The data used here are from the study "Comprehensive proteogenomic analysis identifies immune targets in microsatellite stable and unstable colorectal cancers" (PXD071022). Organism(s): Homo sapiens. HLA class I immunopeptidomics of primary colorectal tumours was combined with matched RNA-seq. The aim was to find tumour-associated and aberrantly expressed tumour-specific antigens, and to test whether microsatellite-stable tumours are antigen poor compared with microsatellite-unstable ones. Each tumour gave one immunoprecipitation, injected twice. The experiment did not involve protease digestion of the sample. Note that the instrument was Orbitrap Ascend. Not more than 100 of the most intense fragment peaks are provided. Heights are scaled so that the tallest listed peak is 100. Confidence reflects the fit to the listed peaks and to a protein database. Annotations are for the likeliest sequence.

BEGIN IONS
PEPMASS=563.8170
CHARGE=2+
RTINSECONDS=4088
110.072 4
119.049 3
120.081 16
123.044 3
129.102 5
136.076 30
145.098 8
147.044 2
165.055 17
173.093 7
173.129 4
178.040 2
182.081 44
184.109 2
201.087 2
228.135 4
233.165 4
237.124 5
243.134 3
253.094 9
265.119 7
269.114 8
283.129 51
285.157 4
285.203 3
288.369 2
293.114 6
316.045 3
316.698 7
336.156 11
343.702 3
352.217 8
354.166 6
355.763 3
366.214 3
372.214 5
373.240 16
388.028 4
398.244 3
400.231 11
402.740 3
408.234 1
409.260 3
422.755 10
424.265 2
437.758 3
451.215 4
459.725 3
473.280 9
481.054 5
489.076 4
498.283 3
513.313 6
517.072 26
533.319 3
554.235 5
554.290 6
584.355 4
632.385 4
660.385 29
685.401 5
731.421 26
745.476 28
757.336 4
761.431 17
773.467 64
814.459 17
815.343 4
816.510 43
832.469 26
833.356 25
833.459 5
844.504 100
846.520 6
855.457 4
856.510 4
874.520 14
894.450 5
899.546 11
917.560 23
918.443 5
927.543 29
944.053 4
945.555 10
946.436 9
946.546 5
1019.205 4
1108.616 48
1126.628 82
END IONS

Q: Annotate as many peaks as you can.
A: 182.081 y1 +Y; 283.129 y2 +T; 354.166 y3 +A; 285.203 b2 +RK; 400.231 b3 +D; 513.313 b4 +L; 660.385 b5 +F; 773.467 b6 +I; 844.504 b7 +A; 422.755 b7^2+; 945.555 b8 +T; 473.280 b8^2+; 265.119 y2-H2O; 336.156 y3-H2O; 927.543 b8-H2O; 632.385 a5; 745.476 a6; 816.510 a7; 917.560 a8; 1126.628 prec; 120.081 imm(F); 136.076 imm(Y)

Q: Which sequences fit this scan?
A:
#1 RKDLFIATY (confidence 99%)

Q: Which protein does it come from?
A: Beta-arrestin-2 (ARRB2, P32121), residues 77 to 85.

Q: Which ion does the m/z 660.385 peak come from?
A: For m/z 660.385, the assignment is b5: the first 5 residues (RKDLF), charge 1+.

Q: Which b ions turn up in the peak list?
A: b2, b3, b4, b5, b6, b7 and b8.